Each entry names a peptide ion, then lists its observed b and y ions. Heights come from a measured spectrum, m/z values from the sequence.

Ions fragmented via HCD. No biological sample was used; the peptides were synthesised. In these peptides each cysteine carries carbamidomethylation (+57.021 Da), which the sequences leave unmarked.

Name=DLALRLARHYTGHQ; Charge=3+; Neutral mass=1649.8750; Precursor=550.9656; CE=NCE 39
         m/z    intensity        label
    147.0764          999         y_1+
    229.1183          202         b_2+
    284.1353           98         y_2+
    300.1554          101         b_3+
    341.1568           32         y_3+
    442.2045           43         y_4+
    455.2851          121        b_8++
    523.8145           35        b_9++
    541.7781           27        y_9++
    569.3406           58         b_5+
    655.8701          140       b_11++
    676.3707          121       y_11++
    684.3807          570       b_12++
    711.8893           55       y_12++
    742.3267           32         y_6+
    752.9102          255       b_13++

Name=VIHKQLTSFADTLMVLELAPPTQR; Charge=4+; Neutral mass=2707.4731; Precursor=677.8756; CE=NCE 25
         m/z    intensity        label
    175.1190           12         y_1+
    213.1598           36         b_2+
    251.1426           10        y_4++
    299.6690          272        y_5++
    335.1876           28        y_6++
    501.2780           50         y_4+
    527.8058           15        b_9++
    529.2851           41      b_14+++
    562.3079          109      b_15+++
    563.3244           31       b_10++
    598.3307          999         y_5+
    600.0026          147      b_16+++
    643.0168          102      b_17+++
    669.3679          275         y_6+
    671.3617           54       b_12++
    680.7114           28      b_18+++
    727.9037          144       b_13++
    782.4519           80         y_7+
    793.4240          293       b_14++
    832.7808           26      y_22+++
    842.9582          418       b_15++
    899.5002          147       b_16++
    911.4945           73         y_8+
    964.0215          343       b_17++
   1020.5635           30       b_18++
   1024.5786           33         y_9+
   1056.0822           23       b_19++

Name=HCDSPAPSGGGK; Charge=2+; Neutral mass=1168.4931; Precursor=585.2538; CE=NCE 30
         m/z    intensity        label
    298.0968          854         b_2+
    318.1772          155         y_4+
    413.1238          155         b_3+
    500.1558          157         b_4+
    502.2620          981         y_6+
    668.2457          759         b_6+
    670.3519          631         y_8+
    757.3839          301         y_9+
    872.4108          745        y_10+
   1032.4415          999        y_11+

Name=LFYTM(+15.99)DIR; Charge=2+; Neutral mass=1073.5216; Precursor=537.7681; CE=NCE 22
         m/z    intensity        label
    175.1190           51         y_1+
    261.1598          786         b_2+
    288.2030          233         y_2+
    326.1602            7        y_5++
    403.2299           39         y_3+
    407.6918          473        y_6++
    424.2231           81         b_3+
    481.2260          192        y_7++
    525.2708           24         b_4+
    550.2654           95         y_4+
    651.3130          313         y_5+
    672.3062            7         b_5+
    787.3331           53         b_6+
    814.3763          999         y_6+
    900.4172            7         b_7+
    961.4448          110         y_7+

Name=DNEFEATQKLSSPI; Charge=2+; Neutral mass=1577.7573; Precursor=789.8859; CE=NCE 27
         m/z    intensity        label
    132.1019            6         y_1+
    229.1547          999         y_2+
    230.0771          133         b_2+
    316.1867          180         y_3+
    359.1198          220         b_3+
    403.2187           17         y_4+
    506.1881           54         b_4+
    516.3028           10         y_5+
    532.2382           12        b_9++
    588.7802            5       b_10++
    610.8297            6       y_11++
    632.2962            7       b_11++
    635.2308           53         b_5+
    644.3978           64         y_6+
    675.3510            4       y_12++
    675.8123            5       b_12++
    706.2679           39         b_6+
    807.3156           29         b_7+
    873.5040           87         y_8+
    935.3741           23         b_8+
    944.5411          114         y_9+
   1063.4691           15         b_9+
   1073.5837           84        y_10+
   1176.5531           71        b_10+
   1220.6521           51        y_11+
   1263.5852           59        b_11+
   1349.6947            3        y_12+
   1350.6172           75        b_12+

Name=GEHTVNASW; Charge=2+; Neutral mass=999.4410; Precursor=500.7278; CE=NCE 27
         m/z    intensity        label
    187.0713            8         b_2+
    205.0972          999         y_1+
    292.1292          522         y_2+
    319.6483            9        b_6++
    324.1302           80         b_3+
    355.1668           48        b_7++
    363.1663           28         y_3+
    398.6828           58        b_8++
    425.1779          130         b_4+
    477.2092            9         y_4+
    524.2463          150         b_5+
    638.2892          197         b_6+
    709.3264          561         b_7+
    796.3584          678         b_8+
    814.3842           13         y_7+

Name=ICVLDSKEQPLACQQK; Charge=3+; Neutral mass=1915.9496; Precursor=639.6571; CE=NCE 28
         m/z    intensity        label
    147.1128           31         y_1+
    274.1220          449         b_2+
    373.1904          158         b_3+
    374.1945           17        y_6++
    422.7209           98        y_7++
    486.2745           23         b_4+
    537.2684           40        b_9++
    563.2606           72         y_4+
    585.7948           21       b_10++
    601.3014           17         b_5+
    615.3190           27       y_10++
    634.2977          174         y_5+
    658.8350          214       y_11++
    716.3484          215       y_12++
    747.3818           41         y_6+
    772.8905          549       y_13++
    822.4247          999       y_14++
    844.4346          307         y_7+
    902.4400          378       y_15++
    972.4931           41         y_8+
   1073.5295           36         b_9+
   1101.5358           56         y_9+

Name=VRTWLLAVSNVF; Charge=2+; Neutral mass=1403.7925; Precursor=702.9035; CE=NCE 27
         m/z    intensity        label
    166.0863          212         y_1+
    265.1547          234         y_2+
    385.2396           42        b_6++
    420.7581          394        b_7++
    466.2296           88         y_4+
    470.2924          504        b_8++
    513.8083          174        b_9++
    543.3038           57         b_4+
    565.2980           26         y_5+
    570.8298          157       b_10++
    620.3641          839       b_11++
    636.3351           32         y_6+
    656.3879          197         b_5+
    749.4192           36         y_7+
    769.4719          485         b_6+
    840.5090          694         b_7+
    939.5775          767         b_8+
   1026.6095          265         b_9+
   1140.6523          999        b_10+
   1239.7208           99        b_11+

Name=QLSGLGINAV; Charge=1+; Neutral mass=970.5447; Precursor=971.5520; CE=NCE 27
         m/z    intensity        label
    189.1234           19         y_2+
    242.1499          164         b_2+
    303.1663          246         y_3+
    329.1819           67         b_3+
    386.2034          270         b_4+
    416.2504           88         y_4+
    473.2718          232         y_5+
    499.2875          595         b_5+
    556.3090          758         b_6+
    586.3559          219         y_6+
    643.3774          398         y_7+
    669.3930          999         b_7+
    730.4094          641         y_8+
    783.4359          409         b_8+
    843.4935           69         y_9+
    854.4730          609         b_9+

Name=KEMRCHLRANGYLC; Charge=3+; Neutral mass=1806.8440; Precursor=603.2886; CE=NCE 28
         m/z    intensity        label
    179.0485          999         y_1+
    258.1448           15         b_2+
    292.1326          122         y_2+
    421.6916            9        b_6++
    478.2337           12        b_7++
    648.8242           13       b_10++
    677.3350          104       b_11++
    758.8666          461       b_12++
    775.8605           23       y_12++
    815.4087          525       b_13++
    840.3818           34       y_13++

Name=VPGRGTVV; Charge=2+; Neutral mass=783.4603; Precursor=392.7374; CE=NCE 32
         m/z    intensity        label
    118.0863          208         y_1+
    197.1284           18         b_2+
    217.1547           31         y_2+
    284.6637          123        b_6++
    334.1979           28        b_7++
    343.2032          675        y_7++
    410.2510            8         b_4+
    531.3250           13         y_5+
    568.3202          426         b_6+
    588.3464          319         y_6+
    667.3886           93         b_7+
    685.3992          999         y_7+

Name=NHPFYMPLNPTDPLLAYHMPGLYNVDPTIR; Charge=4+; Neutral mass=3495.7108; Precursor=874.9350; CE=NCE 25
         m/z    intensity        label
    175.1190           78         y_1+
    252.1091          313         b_2+
    395.6707           86        b_6++
    407.7245           27        y_7++
    444.1971          365        b_7++
    486.3035          523         y_4+
    489.2562           23        y_8++
    496.2303           19         b_4+
    500.7391           47        b_8++
    545.7982           31        y_9++
    557.7606          155        b_9++
    601.3304          249         y_5+
    622.8353          133       y_11++
    656.8108           41       b_11++
    659.2936          198         b_5+
    688.3556           55       y_12++
    690.6995           98      y_18+++
    700.3988           72         y_6+
    714.3243           73       b_12++
    756.8850           32       y_13++
    790.3341          999         b_6+
    795.0753          511      y_21+++
    814.4418          136         y_7+
    819.3927           26       b_14++
    833.0897          144      y_22+++
    838.4167           65       y_14++
    873.9352          102       y_15++
    903.1353           53      y_24+++
    930.4773           82       y_16++
    977.5051           80         y_8+
   1000.4709          349         b_8+
   1035.5457          626       y_18++
   1082.5436           34      y_28+++
   1093.0592          192       y_19++
   1114.5139          509         b_9+
   1143.5830           66       y_20++
   1192.1094          523       y_21++
   1244.6633          212        y_11+
   1249.1309          115       y_22++
   1260.6138           49       b_22++
   1375.7039           50        y_12+
   1427.6412           39        b_12+

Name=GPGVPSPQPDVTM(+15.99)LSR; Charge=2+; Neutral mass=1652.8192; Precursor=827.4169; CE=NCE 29
         m/z    intensity        label
    155.0815           69         b_2+
    175.1190           14         y_1+
    212.1030          238         b_3+
    262.1510           13         y_2+
    311.1714          378         b_4+
    375.2350            6         y_3+
    408.2242           19         b_5+
    467.7368           30        y_8++
    495.2562           80         b_6+
    522.2704            9         y_4+
    580.2924          502       y_10++
    592.3090            4         b_7+
    623.3181           30         y_5+
    623.8085           76       y_11++
    672.3348          639       y_12++
    720.3675           39         b_8+
    721.8690           38       y_13++
    722.3865           77         y_6+
    798.9061           15       y_15++
    837.4135            4         y_7+
    932.4472            5        b_10+
    934.4662          422         y_8+
   1062.5248           22         y_9+
   1159.5776          230        y_10+
   1246.6096           67        y_11+
   1343.6624          999        y_12+
   1499.7522           19        y_14+